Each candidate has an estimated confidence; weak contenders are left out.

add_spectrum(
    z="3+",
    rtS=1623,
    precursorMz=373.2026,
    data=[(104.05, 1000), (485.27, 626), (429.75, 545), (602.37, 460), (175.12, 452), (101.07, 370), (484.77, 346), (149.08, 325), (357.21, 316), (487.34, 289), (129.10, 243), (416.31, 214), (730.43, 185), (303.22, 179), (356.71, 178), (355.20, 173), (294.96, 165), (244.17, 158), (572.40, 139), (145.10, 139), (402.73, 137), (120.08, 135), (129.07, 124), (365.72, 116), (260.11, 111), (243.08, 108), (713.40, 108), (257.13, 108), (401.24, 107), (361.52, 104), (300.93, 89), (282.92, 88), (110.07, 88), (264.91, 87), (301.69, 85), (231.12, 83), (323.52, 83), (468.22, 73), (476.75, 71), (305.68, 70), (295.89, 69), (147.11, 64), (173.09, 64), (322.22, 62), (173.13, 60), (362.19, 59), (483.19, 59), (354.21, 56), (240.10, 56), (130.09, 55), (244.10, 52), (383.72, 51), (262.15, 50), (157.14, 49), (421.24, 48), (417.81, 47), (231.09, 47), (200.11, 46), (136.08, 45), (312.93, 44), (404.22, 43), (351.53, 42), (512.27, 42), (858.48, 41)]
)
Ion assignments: 101.07 [imm. Q]; 104.05 [imm. M]; 129.07 [int. GA]; 175.12 [y1]; 200.11 [int. AQ]; 243.08 [b2-NH3]; 244.10 [int. QD]; 244.17 [y4²⁺]; 257.13 [int. QGA]; 260.11 [b2]; 301.69 [y5²⁺]; 303.22 [y2]; 356.71 [y6-H2O²⁺]; 357.21 [y6-NH3²⁺]; 365.72 [y6²⁺]; 401.24 [y7²⁺]; 416.31 [y3]; 421.24 [y8-NH3²⁺]; 429.75 [y8²⁺]; 484.77 [y9-H2O²⁺]; 485.27 [y9-NH3²⁺]; 487.34 [y4]; 602.37 [y5]; 713.40 [y6-NH3]; 730.43 [y6]; 858.48 [y8]
Hits:
1) MQGAQDALKR (prob. 0.99)
Calculated mass: 1116.5710 Da
Intensity explained: 66%
Cleavages seen: 8 of 9

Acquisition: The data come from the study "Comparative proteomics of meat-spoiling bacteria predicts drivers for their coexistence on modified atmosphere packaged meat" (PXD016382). Experimental condition: material: bacterial cells; medium: meat simulation medium; time: exponential growth phase. Proteolysis was carried out with trypsin. Setup: Q Exactive HF-X, HCD.